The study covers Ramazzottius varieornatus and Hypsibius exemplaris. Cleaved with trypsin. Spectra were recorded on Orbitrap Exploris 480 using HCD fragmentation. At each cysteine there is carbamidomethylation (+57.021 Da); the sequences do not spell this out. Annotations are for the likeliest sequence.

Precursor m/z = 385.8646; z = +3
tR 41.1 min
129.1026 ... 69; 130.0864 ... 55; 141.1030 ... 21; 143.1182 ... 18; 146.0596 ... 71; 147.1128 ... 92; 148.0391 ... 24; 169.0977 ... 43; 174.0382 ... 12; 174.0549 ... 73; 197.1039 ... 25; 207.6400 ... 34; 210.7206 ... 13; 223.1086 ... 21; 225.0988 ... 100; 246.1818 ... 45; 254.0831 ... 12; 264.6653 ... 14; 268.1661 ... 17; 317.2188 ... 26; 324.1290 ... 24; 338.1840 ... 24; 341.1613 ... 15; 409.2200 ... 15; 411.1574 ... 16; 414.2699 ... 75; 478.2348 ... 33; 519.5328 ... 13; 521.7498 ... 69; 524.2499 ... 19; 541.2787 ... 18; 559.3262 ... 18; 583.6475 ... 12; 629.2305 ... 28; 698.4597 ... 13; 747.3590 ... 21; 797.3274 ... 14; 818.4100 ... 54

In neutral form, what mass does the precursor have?
1154.572 Da. Working: subtract the proton mass 1.00728 from the m/z, then multiply by 3.

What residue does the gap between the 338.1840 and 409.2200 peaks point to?
Taking the difference yields 71.0360, in agreement with alanine (A), residue mass 71.0371.

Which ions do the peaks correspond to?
{"147.1128": "y1 +K", "246.1818": "y2 +V", "317.2188": "y3 +A", "414.2699": "y4 +P", "207.6400": "y4^2", "747.3590": "y6 +DW(diox)", "818.4100": "y7 +A", "478.2348": "y8^2 +H", "521.7498": "y9^2 +S", "338.1840": "b3 +ISH", "409.2200": "b4 +A", "524.2499": "b5 +D", "129.1026": "y1-H2O", "130.0864": "y1-NH3", "141.1030": "internal PA-CO", "169.0977": "internal PA", "197.1039": "internal SH-CO", "225.0988": "internal SH", "268.1661": "internal PAV", "324.1290": "internal HAD"}

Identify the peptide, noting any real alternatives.
  ISHADW(diox)PAVK (good, 90%)

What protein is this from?
glutathione transferase (BV898_12585, A0A1W0WD67, Hypsibius exemplaris), residues 89 to 98.